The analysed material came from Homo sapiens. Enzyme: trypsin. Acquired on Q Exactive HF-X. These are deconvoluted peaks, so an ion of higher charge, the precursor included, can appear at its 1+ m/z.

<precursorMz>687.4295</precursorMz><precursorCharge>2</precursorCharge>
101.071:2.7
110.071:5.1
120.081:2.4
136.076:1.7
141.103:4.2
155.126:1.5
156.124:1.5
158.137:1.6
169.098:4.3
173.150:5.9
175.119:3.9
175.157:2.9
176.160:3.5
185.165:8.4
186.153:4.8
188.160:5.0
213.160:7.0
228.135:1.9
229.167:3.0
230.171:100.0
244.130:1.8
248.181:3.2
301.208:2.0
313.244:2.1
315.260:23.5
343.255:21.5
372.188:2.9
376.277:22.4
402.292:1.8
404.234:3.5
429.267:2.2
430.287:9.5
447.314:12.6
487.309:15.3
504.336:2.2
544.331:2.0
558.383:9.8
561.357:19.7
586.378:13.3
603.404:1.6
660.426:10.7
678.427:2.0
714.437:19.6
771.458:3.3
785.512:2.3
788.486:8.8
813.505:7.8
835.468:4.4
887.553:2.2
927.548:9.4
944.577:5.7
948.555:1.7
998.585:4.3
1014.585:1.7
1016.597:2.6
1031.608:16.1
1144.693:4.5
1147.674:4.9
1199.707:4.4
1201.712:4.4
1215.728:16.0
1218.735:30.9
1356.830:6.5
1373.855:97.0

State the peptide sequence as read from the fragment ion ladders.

Precursor at m/z 687.4295 and 2+, hence neutral mass 1372.844 Da.

y ladder from the C-terminus, baseline water + proton = 19.018:
y1 376.277: +357.259 = K(+229.16)
y2 447.314: +71.037 = A
y3 561.357: +114.043 = N
y4 660.426: +99.069 = V
y5 788.486: +128.060 = Q
y6 887.553: +99.067 = V
y7 944.577: +57.024 = G
y8 1031.608: +87.031 = S
Last y -> MH+ (whole peptide): 342.24 = L/I with the terminal +229.16

b series, read from the N-terminus, beginning at a proton (1.007):
b1 343.255: +342.248 = L/I with the terminal +229.16
b2 430.287: +87.032 = S
b3 487.309: +57.022 = G
b4 586.378: +99.069 = V
b5 714.437: +128.059 = Q
b6 813.505: +99.068 = V
b7 927.548: +114.043 = N
b8 998.585: +71.037 = A
The whole peptide (MH+ - H2O) lies 357.26 above the last b ion, matching K(+229.16)

Result: [TMT6plex]-ISGVQVNAK[TMT6plex], 1372.844 Da (calculated). The mass differences alone cannot distinguish L from I.

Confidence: near certain, 99%
Labelled peaks: [(376.277, "y1"), (447.314, "y2"), (561.357, "y3"), (660.426, "y4"), (788.486, "y5"), (887.553, "y6"), (944.577, "y7"), (1031.608, "y8"), (343.255, "b1"), (430.287, "b2"), (487.309, "b3"), (586.378, "b4"), (714.437, "b5"), (813.505, "b6"), (927.548, "b7"), (998.585, "b8"), (544.331, "y3-NH3"), (771.458, "y5-NH3"), (1014.585, "y8-NH3"), (315.260, "a1"), (402.292, "a2"), (558.383, "a4"), (785.512, "a6"), (678.427, "prec-H2O++"), (1373.855, "prec"), (244.130, "internal SGV"), (372.188, "internal SGVQ"), (101.071, "Imm-Q"), (230.171, "tag ion")]